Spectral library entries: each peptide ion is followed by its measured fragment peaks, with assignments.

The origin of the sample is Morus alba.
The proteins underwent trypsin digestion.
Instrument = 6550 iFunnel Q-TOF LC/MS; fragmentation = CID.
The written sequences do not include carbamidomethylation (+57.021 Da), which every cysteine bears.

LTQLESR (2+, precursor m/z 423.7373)
60.054	17	?
61.076	25	?
70.065	23	?
86.097	100	Imm-L/I
130.083	25	?
132.103	12	?
136.074	11	?
140.067	23	?
141.103	18	?
142.123	29	?
152.106	30	?
159.070	14	?
173.090	20	?
183.107	33	?
187.143	35	a(2)
201.125	10	?
215.140	52	b(2)
231.094	23	?
253.144	31	?
262.152	31	y(2)
280.131	11	?
297.917	12	?
307.332	15	?
307.662	44	y(5)-H2O++
312.149	15	?
315.616	18	?
316.674	15	y(5)++
316.748	12	?
323.196	31	?
324.173	15	?
325.181	16	b(3)-H2O
344.197	16	?
360.199	10	?
361.248	25	?
390.831	16	?
391.190	38	y(3)
391.730	27	?
406.034	15	?
415.239	29	?
416.392	31	?
417.246	20	?
418.516	31	?
419.925	21	?
421.178	16	?
428.284	20	?
440.090	16	?
462.218	20	?
476.218	20	?
501.534	30	?
504.191	24	?
504.270	41	y(4)
504.304	14	?
513.311	10	?
543.309	19	?
574.335	10	?
576.741	21	?
583.317	12	?
619.341	10	?
632.333	84	y(5)
633.326	11	?
679.335	16	?
715.364	11	y(6)-H2O
741.408	15	?
743.397	17	?
Assignment confidence: highly likely, 95%

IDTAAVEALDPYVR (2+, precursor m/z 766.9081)
86.096	57	Imm-L/I
101.070	66	?
110.071	22	?
171.108	21	?
183.073	47	?
185.125	39	?
200.101	27	?
204.134	45	?
217.080	39	?
221.076	25	?
243.131	21	?
261.155	37	?
274.099	79	?
312.159	36	b(3)-H2O
320.188	22	?
325.179	33	?
327.163	28	?
329.182	22	?
355.163	27	?
359.159	39	DTAA internal
373.174	49	?
374.172	24	?
385.241	22	?
429.211	29	?
440.214	28	?
456.238	32	?
456.280	46	?
472.241	59	b(5)
475.187	25	?
495.288	25	?
505.228	23	?
515.310	21	?
534.300	78	y(4)
535.697	27	?
553.291	23	b(6)-H2O
570.262	31	?
583.277	27	?
603.271	25	?
616.749	23	?
644.646	23	?
649.326	27	y(5)
724.713	33	?
733.396	26	?
733.468	35	?
757.423	25	?
758.390	34	p-NH3++
771.388	26	b(8)
782.408	22	?
801.441	22	?
824.410	22	?
831.452	23	?
832.448	31	?
833.455	43	y(7)
869.849	21	?
962.491	100	y(8)
1049.497	39	?
1058.568	23	?
1059.579	43	?
1060.558	31	?
1060.604	29	?
1061.584	41	y(9)
1132.601	24	y(10)
1158.656	30	?
1688.510	33	?
Assignment confidence: highly likely, 90%